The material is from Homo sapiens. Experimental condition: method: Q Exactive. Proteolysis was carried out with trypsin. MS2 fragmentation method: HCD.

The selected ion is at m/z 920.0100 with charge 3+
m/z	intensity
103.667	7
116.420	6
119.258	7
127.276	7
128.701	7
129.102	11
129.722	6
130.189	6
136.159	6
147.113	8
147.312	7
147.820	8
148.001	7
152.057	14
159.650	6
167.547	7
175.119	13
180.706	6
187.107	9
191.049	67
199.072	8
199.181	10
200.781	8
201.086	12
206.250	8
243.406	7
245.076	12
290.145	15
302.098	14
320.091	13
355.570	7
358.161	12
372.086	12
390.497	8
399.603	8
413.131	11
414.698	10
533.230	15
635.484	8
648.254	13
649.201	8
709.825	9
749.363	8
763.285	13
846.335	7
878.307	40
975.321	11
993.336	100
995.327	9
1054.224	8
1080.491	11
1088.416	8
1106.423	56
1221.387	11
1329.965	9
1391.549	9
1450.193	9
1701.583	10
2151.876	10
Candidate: [Carbamyl]-M[Oxidation]ESEGGADDSAEEGDLLDDDDNEDR (90%)
Chemical formula: C103H156N30O57S
Precursor error: +4.7 ppm
Share of listed intensity explained: 53%
Cleavages seen: 11 of 24
Residues the ladder does not order: S3-E13, G14-L16, N22-E23
Labelled peaks: 175.119 [y1] | 290.145 [y2] | 533.230 [y4] | 648.254 [y5] | 763.285 [y6] | 878.307 [y7] | 993.336 [y8] | 1106.423 [y9] | 1391.549 [y12] | 191.049 [b1] | 320.091 [b2] | 975.321 [y8-H2O] | 1088.416 [y9-H2O] | 201.086 [internal AE] | 245.076 [internal ED] | 302.098 [internal ADD]